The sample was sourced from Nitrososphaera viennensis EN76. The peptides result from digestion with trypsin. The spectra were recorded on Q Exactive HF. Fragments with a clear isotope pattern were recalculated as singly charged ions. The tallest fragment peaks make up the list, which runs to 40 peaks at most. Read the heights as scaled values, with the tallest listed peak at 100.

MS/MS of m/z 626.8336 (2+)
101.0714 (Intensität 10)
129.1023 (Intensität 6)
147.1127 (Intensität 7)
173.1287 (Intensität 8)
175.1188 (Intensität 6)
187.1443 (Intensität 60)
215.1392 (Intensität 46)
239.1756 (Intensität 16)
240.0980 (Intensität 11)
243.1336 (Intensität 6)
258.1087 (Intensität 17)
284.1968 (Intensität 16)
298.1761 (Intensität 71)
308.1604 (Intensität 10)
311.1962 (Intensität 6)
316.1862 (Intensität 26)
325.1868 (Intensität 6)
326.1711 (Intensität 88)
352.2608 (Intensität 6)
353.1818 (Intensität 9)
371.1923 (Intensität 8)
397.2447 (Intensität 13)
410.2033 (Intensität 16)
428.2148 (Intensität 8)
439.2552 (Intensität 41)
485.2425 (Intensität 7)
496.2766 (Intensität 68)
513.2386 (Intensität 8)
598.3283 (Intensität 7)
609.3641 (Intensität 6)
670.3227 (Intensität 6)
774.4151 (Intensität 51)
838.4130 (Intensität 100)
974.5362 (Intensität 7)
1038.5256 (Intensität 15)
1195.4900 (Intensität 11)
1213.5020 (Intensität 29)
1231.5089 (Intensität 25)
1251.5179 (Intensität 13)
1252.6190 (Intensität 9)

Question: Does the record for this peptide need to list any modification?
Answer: Yes; oxidation on M9.

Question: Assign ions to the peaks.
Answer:
y1+ +K 147.1127
y5+ 670.3227
y7+ +PA 838.4130
y9+ +TV 1038.5256
b2+ +TI 215.1392
b3+ +T 316.1862
y1-H2O+ 129.1023
y7-CH4SO+ 774.4151
y9-CH4SO+ 974.5362
b3-H2O+ 298.1761
b4-H2O+ 397.2447
a2+ 187.1443
imm(Q) 101.0714

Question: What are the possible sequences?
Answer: TITVPAFQM(ox)TK
Probability: 0.99

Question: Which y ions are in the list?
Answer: y1, y5, y7 and y9.

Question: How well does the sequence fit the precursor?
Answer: Theoretical m/z 626.8339; mass error -0.5 ppm.

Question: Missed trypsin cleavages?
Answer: None.

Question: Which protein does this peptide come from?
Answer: Uncharacterized protein (NVIE_016740, A0A060HS03), residues 636 to 646.